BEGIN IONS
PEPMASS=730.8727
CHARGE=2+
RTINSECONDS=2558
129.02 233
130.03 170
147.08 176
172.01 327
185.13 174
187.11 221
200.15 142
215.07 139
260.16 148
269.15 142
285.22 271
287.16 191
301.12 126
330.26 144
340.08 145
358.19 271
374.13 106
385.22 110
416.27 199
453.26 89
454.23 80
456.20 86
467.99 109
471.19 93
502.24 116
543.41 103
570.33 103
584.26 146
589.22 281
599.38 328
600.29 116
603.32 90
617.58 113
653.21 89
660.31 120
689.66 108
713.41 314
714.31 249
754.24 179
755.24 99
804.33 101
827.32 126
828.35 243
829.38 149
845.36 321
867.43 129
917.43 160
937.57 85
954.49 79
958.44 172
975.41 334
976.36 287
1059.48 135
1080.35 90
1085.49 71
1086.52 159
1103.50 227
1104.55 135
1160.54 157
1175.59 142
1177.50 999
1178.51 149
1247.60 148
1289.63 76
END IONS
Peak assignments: y1 147.08, y2 260.16, y4 502.24, y5 599.38, y6 713.41, y7 828.35, y8 975.41, y9 1103.50, b3 287.16, b4 358.19, y1-H2O 129.02, y8-NH3 958.44, y9-H2O 1085.49, y9-NH3 1086.52, b3-H2O 269.15, b4-H2O 340.08, b8-NH3 845.36, a4 330.26, y5 M+1 600.29, y7 M+1 829.38, y9 M+1 1104.55
Best hit: ATNAQFDNPEILK
Reliability: 99%
Also possible: n/a
Monoisotopic mass: 1459.7307 Da | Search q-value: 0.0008 | Precursor neutral mass: 1459.731 Da | Order not shown by the fragments: A1-N3, E10-I11

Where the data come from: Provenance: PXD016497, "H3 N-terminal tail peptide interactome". Organism of origin: Xenopus laevis. Proteolytic enzyme: trypsin. The fragmentation method was HCD, and the measurements were made on Orbitrap Fusion. Fragments were measured at unit resolution, so match them within 0.5 m/z.